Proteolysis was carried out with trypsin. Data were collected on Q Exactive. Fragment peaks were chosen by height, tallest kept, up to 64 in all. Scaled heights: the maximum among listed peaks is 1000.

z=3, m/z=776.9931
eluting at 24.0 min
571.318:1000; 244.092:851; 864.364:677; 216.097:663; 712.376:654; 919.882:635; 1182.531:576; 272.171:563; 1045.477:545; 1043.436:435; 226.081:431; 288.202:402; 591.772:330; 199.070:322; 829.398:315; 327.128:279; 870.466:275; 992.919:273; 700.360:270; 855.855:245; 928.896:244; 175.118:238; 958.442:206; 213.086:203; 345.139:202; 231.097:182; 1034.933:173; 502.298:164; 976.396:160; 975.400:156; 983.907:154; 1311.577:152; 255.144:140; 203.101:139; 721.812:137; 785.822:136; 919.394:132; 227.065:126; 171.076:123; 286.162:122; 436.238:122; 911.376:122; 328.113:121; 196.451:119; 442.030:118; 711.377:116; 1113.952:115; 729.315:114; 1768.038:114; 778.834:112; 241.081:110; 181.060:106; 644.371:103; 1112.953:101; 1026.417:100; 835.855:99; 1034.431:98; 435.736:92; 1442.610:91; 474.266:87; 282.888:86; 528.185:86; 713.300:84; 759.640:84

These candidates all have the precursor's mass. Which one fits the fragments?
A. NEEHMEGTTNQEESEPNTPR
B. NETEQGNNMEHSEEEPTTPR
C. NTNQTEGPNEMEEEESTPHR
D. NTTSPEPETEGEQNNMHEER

B, sequence NETEQGNNMEHSEEEPTTPR. Compare the matched b and y ions: 4 for A, 21 for B, 2 for C and 2 for D.

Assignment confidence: 99%
Fragment annotation: y1 = 175.118 | int TT = 203.101 | int ET-H2O = 213.086 | a2 = 216.097 | b2-H2O = 226.081 | b2-NH3 = 227.065 | int ET = 231.097 | b2 = 244.092 | y2-NH3 = 255.144 | y2 = 272.171 | y5²⁺ = 286.162 | b3-H2O = 327.128 | b3-NH3 = 328.113 | b3 = 345.139 | y4 = 474.266 | y5 = 571.318 | y10²⁺ = 591.772 | y6 = 700.360 | y12-NH3²⁺ = 713.300 | y12²⁺ = 721.812 | y13²⁺ = 778.834 | y7 = 829.398 | y14²⁺ = 835.855 | y15-NH3²⁺ = 855.855 | y15²⁺ = 864.364 | y16-H2O²⁺ = 919.394 | y16-NH3²⁺ = 919.882 | y8 = 958.442 | y17-H2O²⁺ = 983.907 | y17²⁺ = 992.919 | y18-H2O²⁺ = 1034.431 | y18-NH3²⁺ = 1034.933 | y18²⁺ = 1043.436 | y9 = 1045.477 | y10 = 1182.531 | y11 = 1311.577 | y12 = 1442.610